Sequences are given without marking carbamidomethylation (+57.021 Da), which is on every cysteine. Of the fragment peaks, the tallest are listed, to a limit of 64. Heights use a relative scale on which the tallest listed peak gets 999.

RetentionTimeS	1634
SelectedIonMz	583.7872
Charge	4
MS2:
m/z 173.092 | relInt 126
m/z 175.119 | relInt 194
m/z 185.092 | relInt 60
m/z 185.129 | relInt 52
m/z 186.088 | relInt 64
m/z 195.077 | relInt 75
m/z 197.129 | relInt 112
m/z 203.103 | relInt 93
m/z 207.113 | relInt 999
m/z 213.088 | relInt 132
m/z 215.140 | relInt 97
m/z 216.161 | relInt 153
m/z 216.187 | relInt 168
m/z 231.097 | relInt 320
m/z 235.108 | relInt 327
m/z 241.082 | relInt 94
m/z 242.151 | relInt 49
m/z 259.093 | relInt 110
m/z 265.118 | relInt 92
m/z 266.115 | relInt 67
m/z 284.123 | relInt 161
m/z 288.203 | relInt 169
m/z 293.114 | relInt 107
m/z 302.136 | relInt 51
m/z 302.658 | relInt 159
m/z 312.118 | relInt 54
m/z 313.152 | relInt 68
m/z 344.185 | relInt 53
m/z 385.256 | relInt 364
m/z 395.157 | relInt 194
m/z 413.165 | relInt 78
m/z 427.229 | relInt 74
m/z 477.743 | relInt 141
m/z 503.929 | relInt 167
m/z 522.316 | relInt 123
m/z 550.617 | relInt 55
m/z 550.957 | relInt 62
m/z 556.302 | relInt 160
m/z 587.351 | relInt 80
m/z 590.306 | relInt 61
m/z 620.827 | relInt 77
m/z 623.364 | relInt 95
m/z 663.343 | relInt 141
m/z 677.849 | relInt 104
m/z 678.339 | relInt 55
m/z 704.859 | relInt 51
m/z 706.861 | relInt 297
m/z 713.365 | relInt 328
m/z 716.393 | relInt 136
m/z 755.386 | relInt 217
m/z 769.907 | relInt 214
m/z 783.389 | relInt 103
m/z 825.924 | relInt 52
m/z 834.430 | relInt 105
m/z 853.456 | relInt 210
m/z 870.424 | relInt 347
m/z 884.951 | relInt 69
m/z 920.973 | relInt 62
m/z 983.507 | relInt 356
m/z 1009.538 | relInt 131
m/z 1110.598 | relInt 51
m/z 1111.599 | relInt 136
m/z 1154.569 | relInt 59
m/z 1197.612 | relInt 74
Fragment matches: 175.119 (y1 +R), 288.203 (y2 +I), 385.256 (y3 +P), 522.316 (y4 +H), 623.364 (y5 +T), 783.389 (y6 +C), 870.424 (y7 +S), 983.507 (y8 +L), 1111.599 (y9 +K), 556.302 (y9^2+), 620.827 (y10^2+ +E), 677.849 (y11^2+ +N), 713.365 (y12^2+ +A), 769.907 (y13^2+ +I), 834.430 (y14^2+ +E), 884.951 (y15^2+ +T), 590.306 (y15^3+), 235.108 (b2 +AY), 704.859 (y12-17^2+), 825.924 (y14-17^2+), 207.113 (a2), 173.092 (internal-AT), 185.129 (internal-IA), 186.088 (internal-AN), 203.103 (internal-TE-28), 213.088 (internal-TE-18), 231.097 (internal-TE), 241.082 (internal-EE-18), 259.093 (internal-EE), 265.118 (internal-YE-28), 284.123 (internal-EAT-18), 293.114 (internal-YE), 302.136 (internal-EAT)
Best candidate: AYEEATEIANEKLSCTHPIR
Confidence: 99%
Explained intensity: 63% | Protein match: 14-3-3 protein zeta:delta (EmuJ_001060100, A0A068YL65) | Protein positions: 162-181 | Species: Echinococcus multilocularis | Observed mass: 2331.120 Da
Another precursor seems to contribute: AAVPSGASTGVHEAVELR (3+, m/z 584.31): 242.151 (b3), 587.351 (y5), 716.393 (y6), 853.456 (y7), 1009.538 (y9)

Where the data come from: The sample was prepared from Echinococcus multilocularis. Sample details: material: metacestode vesicle tissue; method: nanoLC C18, Q Exactive, data-dependent label-free. Digest: trypsin. The peptide ions were fragmented by HCD.